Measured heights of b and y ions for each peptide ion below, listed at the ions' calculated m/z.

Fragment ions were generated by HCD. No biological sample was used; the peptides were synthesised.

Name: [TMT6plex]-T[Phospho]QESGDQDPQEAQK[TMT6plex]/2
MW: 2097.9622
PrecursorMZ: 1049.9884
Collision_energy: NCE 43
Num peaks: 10
376.28 97 y1
411.18 18 b1
504.33 52 y2
539.24 4 b2
575.37 65 y3
668.29 5 b3
704.41 29 y4
832.47 8 y5
929.53 100 y6
1044.55 4 y7

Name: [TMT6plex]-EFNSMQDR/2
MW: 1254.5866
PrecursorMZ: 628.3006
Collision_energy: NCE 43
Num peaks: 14
175.12 100 y1
290.15 7 y2
359.21 38 b1
418.20 4 y3
506.28 18 b2
549.24 5 y4
620.32 30 b3
636.28 6 y5
707.36 34 b4
750.32 4 y6
838.40 7 b5
897.39 14 y7
966.46 2 b6
1081.48 8 b7

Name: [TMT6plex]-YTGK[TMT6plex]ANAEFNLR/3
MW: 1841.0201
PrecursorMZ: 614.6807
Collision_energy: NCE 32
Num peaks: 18
175.12 42 y1
393.23 21 b1
454.78 11 b4^2
490.30 11 b5^2
494.28 5 b2
547.32 26 b6^2
549.31 32 y4
582.84 21 b7^2
646.37 5 y9^2
647.36 100 b8^2
674.88 16 y10^2
720.90 32 b9^2
725.40 37 y11^2
749.39 11 y6
777.92 84 b10^2
834.46 42 b11^2
863.44 5 y7
934.47 5 y8

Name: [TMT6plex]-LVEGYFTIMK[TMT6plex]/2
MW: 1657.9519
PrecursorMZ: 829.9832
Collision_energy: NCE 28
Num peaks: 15
343.25 30 b1
376.28 100 y1
442.32 22 b2
507.32 16 y2
571.37 22 b3
628.39 5 b4
721.45 11 y4
791.45 10 b5
868.52 10 y5
938.52 4 b6
1039.57 3 b7
1088.60 10 y7
1152.65 5 b8
1217.64 9 y8
1316.71 5 y9

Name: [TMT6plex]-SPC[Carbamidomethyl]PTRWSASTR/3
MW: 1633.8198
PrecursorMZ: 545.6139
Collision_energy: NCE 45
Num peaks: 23
175.12 93 y1
276.17 10 y2
317.20 100 b1
363.20 11 y3
414.26 3 b2
432.23 1 y7^2
434.24 19 y4
464.75 12 b6^2
482.75 1 y8^2
521.27 47 y5
531.28 15 y9^2
557.79 2 b7^2
574.29 76 b3
601.30 14 b8^2
611.29 8 y10^2
636.82 6 b9^2
659.82 15 y11^2
671.34 10 b4
680.34 4 b10^2
707.35 56 y6
730.86 4 b11^2
772.39 8 b5
1061.55 2 y9

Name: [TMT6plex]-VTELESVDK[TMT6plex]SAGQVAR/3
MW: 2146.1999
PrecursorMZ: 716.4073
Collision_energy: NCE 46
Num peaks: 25
175.12 90 y1
246.16 13 y2
329.24 71 b1
345.22 9 y3
430.29 31 b2
473.28 9 y4
523.32 20 y8^2
530.30 14 y5
559.33 100 b3
580.83 3 y9^2
601.34 16 y6
672.41 34 b4
673.88 5 y11^2
688.37 27 y7
730.42 4 b9^2
773.94 6 b10^2
801.46 34 b5
837.97 3 b12^2
859.47 3 y14^2
888.49 47 b6
902.00 3 b13^2
1045.63 14 y8
1102.58 18 b8
1160.66 3 y9
1475.80 4 y12

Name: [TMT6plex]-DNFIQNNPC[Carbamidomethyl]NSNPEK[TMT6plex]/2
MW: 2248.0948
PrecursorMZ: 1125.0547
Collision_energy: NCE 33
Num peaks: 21
345.20 28 b1
376.28 52 y1
459.24 29 b2
505.32 4 y2
602.37 100 y3
606.31 65 b3
716.41 17 y4
719.39 42 b4
803.45 16 y5
847.45 30 b5
917.49 10 y6
961.49 25 b6
1075.54 33 b7
1077.52 5 y7
1172.59 1 b8
1174.57 39 y8
1288.62 6 y9
1332.62 2 b9
1402.66 5 y10
1530.72 4 y11
1647.74 3 b12

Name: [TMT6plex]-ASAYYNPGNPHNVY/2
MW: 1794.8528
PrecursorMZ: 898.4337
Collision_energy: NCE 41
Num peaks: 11
301.21 23 b1
388.24 33 b2
459.28 67 b3
532.25 4 y4
622.34 100 b4
629.30 4 y5
785.40 57 b5
899.45 73 b6
996.50 2 b7
1053.52 6 b8
1167.56 10 b9

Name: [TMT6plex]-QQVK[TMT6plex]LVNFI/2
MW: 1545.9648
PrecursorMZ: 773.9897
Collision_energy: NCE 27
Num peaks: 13
279.17 4 y2
358.23 19 b1
471.81 17 b4^2
486.29 10 b2
528.35 35 b5^2
577.89 92 b6^2
585.36 12 b3
634.91 87 b7^2
708.44 100 b8^2
962.62 10 y6
1061.69 8 y7
1154.77 4 b6
1189.75 9 y8

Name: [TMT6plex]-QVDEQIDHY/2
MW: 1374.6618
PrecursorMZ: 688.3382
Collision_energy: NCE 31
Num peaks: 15
319.14 43 y2
358.23 12 b1
434.17 18 y3
457.30 9 b2
547.25 5 y4
572.32 34 b3
597.80 41 b8^2
675.31 2 y5
701.37 25 b4
804.35 7 y6
829.43 53 b5
919.38 2 y7
942.51 25 b6
1018.45 3 y8
1057.54 100 b7

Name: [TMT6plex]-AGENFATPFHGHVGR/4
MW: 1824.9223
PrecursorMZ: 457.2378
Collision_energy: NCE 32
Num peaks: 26
120.08 72 immonium F
175.12 8 y1
232.14 6 y2
234.64 3 y4^2
263.15 3 y5^2
301.21 11 b1
302.83 9 y8^3
331.21 8 y3
331.68 46 y6^2
336.51 2 y9^3
358.23 21 b2
405.21 19 y7^2
453.74 62 y8^2
468.27 11 y4
487.27 43 b3
504.26 33 y9^2
509.25 7 y14^3
525.29 46 y5
539.78 10 y10^2
601.31 100 b4
613.31 2 y11^2
662.35 33 y6
748.38 17 b5
809.42 15 y7
819.42 6 b6
906.47 10 y8

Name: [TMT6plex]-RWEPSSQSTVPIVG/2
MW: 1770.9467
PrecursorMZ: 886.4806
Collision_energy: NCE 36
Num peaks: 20
175.11 14 y2
288.19 4 y3
385.24 31 y4
386.27 7 b1
484.31 2 y5
550.79 24 b7^2
572.35 2 b2
594.30 47 b8^2
644.83 100 b9^2
694.36 62 b10^2
701.39 26 b3
742.89 19 b11^2
799.43 10 b12^2
848.96 3 b13^2
885.48 2 b5
972.51 3 b6
1100.57 4 b7
1187.60 5 b8
1288.65 26 b9
1387.72 24 b10

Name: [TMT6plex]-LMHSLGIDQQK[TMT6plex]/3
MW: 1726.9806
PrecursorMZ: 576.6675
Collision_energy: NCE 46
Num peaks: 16
306.18 39 b3^2
343.25 53 b1
349.70 31 b4^2
376.28 35 y1
406.24 1 b5^2
434.75 8 b6^2
474.29 100 b2
504.33 14 y2
611.35 18 b3
632.39 7 y3
698.39 10 b4
747.42 8 y4
811.47 2 b5
860.50 1 y5
868.49 3 b6
917.53 2 y6

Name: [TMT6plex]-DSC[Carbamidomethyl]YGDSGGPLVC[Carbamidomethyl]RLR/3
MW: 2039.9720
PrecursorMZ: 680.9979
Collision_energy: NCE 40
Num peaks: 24
175.12 95 y1
222.66 2 y3^2
288.20 17 y2
345.20 27 b1
352.21 4 y5^2
432.23 18 b2
444.30 5 y3
457.27 16 y7^2
485.78 10 y8^2
514.30 10 y9^2
557.81 100 y10^2
592.26 78 b3
604.33 8 y4
615.32 4 y11^2
703.40 7 y5
725.37 9 y13^2
755.32 21 b4
812.34 20 b5
848.90 30 y15^2
927.37 65 b6
1014.40 9 b7
1071.43 12 b8
1114.61 7 y10
1128.45 33 b9